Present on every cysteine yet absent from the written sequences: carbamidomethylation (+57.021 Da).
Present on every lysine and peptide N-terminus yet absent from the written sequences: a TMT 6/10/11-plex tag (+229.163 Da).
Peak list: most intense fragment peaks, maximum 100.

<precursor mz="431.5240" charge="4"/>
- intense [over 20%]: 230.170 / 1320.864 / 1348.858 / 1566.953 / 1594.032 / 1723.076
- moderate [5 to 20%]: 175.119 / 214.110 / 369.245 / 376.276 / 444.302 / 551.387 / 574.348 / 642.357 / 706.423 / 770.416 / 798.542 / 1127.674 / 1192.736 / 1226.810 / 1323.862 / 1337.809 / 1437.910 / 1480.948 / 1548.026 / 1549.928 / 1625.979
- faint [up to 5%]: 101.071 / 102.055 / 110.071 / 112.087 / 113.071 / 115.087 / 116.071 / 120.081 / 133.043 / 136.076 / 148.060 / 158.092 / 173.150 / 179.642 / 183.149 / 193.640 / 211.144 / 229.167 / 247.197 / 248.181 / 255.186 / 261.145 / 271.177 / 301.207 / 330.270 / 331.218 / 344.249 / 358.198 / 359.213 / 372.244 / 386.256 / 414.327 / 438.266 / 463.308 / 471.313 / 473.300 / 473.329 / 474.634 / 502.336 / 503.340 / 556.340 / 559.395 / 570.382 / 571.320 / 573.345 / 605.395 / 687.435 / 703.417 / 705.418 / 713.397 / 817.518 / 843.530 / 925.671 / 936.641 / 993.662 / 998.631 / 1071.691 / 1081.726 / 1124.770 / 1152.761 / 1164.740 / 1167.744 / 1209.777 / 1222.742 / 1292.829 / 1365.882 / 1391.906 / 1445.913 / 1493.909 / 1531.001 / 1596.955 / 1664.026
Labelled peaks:
immonium E: 102.06
immonium R-NH3: 112.09
y1: 148.06
b1^2: 193.64
tag ion: 230.17
y2: 261.15
y3: 358.20
y5: 571.32
b8^2: 605.40
y6: 642.36
y7: 713.40
y8: 770.42
b4-NH3: 936.64
b5-NH3: 993.66
b6: 1081.73
a7: 1124.77
y9: 1127.67
b7: 1152.76
b8: 1209.78
y10-H2O: 1222.74
y11: 1337.81
b9-NH3: 1348.86
b9: 1365.88
b10-NH3: 1445.91
prec: 1723.08
Proposed peptides:
- RPIKGAAGRPLE - 99%
Molecular formula: C71[13C]8H137N21[15N]2O19
Error: -0.1 ppm
Share of listed intensity explained: 40%
Neutral mass: 1722.067 Da
Peptide ends: one end was not made by the enzyme

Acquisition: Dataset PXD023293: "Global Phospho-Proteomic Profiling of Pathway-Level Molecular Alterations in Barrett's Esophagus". The sample was prepared from Homo sapiens. Sample conditions: material: esophageal biopsy; multiplexed: Barrett's esophagus, paired adjacent normal and non-Barrett's control biopsies. Proteins were cut into peptides with trypsin. Mass spectrometer used: Q Exactive HF-X. Charge deconvolution was applied to those fragments whose charge was readable.